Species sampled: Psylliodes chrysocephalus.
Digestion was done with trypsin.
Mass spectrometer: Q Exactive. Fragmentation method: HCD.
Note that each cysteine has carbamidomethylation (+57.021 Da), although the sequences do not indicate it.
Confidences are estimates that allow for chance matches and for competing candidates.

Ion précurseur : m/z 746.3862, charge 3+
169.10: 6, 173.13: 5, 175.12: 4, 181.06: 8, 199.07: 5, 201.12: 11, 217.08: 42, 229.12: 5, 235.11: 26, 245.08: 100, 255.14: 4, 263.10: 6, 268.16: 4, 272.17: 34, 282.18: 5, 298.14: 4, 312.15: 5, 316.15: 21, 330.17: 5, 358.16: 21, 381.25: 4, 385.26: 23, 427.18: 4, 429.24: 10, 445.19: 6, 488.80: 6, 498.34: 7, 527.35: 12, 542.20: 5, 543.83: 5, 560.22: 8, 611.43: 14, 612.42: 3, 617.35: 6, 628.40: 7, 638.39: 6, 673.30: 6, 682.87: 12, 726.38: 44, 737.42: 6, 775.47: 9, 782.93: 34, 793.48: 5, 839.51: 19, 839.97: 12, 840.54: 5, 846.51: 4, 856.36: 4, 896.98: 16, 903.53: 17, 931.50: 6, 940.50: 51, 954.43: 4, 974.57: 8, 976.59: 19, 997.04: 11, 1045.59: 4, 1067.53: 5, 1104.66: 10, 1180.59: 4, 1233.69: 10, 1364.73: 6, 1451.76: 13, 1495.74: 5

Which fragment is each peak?
m/z 175.12: y(1) +R
m/z 272.17: y(2) +P
m/z 385.26: y(3) +I
m/z 498.34: y(4) +I
m/z 611.43: y(5) +L
m/z 976.59: y(8) +HID
m/z 488.80: y(8)++
m/z 1104.66: y(9) +Q
m/z 1233.69: y(10) +E
m/z 617.35: y(10)++
m/z 1364.73: y(11) +M
m/z 682.87: y(11)++
m/z 1451.76: y(12) +S
m/z 782.93: y(13)++ +L
m/z 896.98: y(15)++ +DL
m/z 940.50: y(16)++ +S
m/z 997.04: y(17)++ +I
m/z 245.08: b(2) +DE
m/z 358.16: b(3) +I
m/z 445.19: b(4) +S
m/z 560.22: b(5) +D
m/z 673.30: b(6) +L
m/z 255.14: y(2)-NH3
m/z 543.83: y(9)-H2O++
m/z 931.50: y(16)-H2O++
m/z 427.18: b(4)-H2O
m/z 542.20: b(5)-H2O
m/z 217.08: a(2)
m/z 330.17: a(3)
m/z 173.13: int. IS-CO
m/z 201.12: int. IS
m/z 229.12: int. DL
m/z 298.14: int. ISD-H2O
m/z 316.15: int. ISD
m/z 429.24: int. ISDL

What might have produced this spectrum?
1. DEISDLLSMEQHIDLIIPR, 99%

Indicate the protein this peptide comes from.
Uncharacterized protein (PSYICH_LOCUS665, A0A9P0CKB1), residues 533 to 551.

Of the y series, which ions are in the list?
y1, y2, y3, y4, y5, y8, y9, y10, y11, y12, y13, y15, y16 and y17.